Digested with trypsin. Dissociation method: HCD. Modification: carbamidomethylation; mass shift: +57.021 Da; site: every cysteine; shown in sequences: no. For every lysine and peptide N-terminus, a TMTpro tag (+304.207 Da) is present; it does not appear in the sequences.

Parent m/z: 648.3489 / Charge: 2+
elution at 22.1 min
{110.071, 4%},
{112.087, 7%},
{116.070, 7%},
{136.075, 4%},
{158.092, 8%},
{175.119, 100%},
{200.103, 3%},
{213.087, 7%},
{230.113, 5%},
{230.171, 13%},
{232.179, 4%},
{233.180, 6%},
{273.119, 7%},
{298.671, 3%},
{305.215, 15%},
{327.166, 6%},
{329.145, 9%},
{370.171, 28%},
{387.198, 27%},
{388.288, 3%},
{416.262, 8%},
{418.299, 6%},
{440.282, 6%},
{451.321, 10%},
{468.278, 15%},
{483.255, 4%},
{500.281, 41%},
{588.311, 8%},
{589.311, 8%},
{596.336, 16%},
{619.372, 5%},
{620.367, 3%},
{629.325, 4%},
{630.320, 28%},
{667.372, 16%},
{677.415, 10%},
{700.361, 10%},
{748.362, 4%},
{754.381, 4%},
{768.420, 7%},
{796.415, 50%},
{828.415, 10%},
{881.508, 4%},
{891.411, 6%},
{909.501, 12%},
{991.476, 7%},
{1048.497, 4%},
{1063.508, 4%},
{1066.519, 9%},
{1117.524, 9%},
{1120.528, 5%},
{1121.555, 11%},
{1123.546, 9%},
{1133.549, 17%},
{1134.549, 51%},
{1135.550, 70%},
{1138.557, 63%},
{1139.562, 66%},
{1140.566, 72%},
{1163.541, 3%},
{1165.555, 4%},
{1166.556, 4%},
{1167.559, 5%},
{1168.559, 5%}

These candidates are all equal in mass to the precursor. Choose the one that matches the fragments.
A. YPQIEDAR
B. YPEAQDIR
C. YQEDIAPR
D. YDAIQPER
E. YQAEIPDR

E

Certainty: secure
Fragment annotation: 112.087 (Imm-R-NH3); 136.075 (Imm-Y); 158.092 (y1-NH3); 175.119 (y1); 273.119 (y2-NH3); 305.215 (intact tag); 329.145 (int(QAE)); 370.171 (y3-NH3); 387.198 (y3); 440.282 (a1); 468.278 (b1); 483.255 (y4-NH3); 500.281 (y4); 596.336 (b2); 629.325 (y5); 667.372 (b3); 700.361 (y6); 768.420 (a4); 796.415 (b4); 828.415 (y7); 881.508 (a5); 909.501 (b5)